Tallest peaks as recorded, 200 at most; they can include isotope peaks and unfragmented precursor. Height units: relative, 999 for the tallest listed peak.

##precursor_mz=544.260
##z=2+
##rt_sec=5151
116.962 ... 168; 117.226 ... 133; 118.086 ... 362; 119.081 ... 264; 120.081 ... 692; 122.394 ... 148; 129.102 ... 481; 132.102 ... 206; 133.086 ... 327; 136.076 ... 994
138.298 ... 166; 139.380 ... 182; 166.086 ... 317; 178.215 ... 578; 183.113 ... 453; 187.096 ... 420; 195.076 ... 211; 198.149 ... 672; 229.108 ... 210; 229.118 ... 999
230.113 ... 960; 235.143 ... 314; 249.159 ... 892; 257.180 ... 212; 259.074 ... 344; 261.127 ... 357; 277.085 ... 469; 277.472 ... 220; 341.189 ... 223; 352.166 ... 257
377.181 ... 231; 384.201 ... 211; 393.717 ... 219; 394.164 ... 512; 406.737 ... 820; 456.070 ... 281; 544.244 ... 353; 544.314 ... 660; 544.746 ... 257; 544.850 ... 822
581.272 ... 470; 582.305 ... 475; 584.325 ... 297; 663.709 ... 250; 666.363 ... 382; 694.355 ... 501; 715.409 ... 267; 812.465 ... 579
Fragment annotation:
118.09	y1 +V
394.16	y3 +M[+15.9949]E
230.11	b2 +TQ
377.18	b3 +F
581.27	b5 +GF
694.36	b6 +L
229.12	y2-H2O
666.36	a6
352.17	int. FGF
120.08	imm. F
Sequences that fit: {"TQFGFLM[+15.9949]EV": 0.99}
Modified residues: oxidation on M7
Molecular formula: C50H74N10O15S
Bonds covered: 5 of 8
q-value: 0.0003
Protein match: Caspase recruitment domain-containing protein 6 (CARD6, Q9BX69)
Organism: Homo sapiens
Observed mass: 1086.505 Da
Order taken from the database: T1-Q2, G4-F5, M7-E8

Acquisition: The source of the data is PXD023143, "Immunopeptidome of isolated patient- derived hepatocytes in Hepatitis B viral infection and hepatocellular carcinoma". The sample derives from Homo sapiens. Sample details: extract: HLA-I bound peptides (immunoprecipitation). Protease digestion: not performed. The spectra come from Orbitrap Fusion Lumos, and fragmentation was by HCD.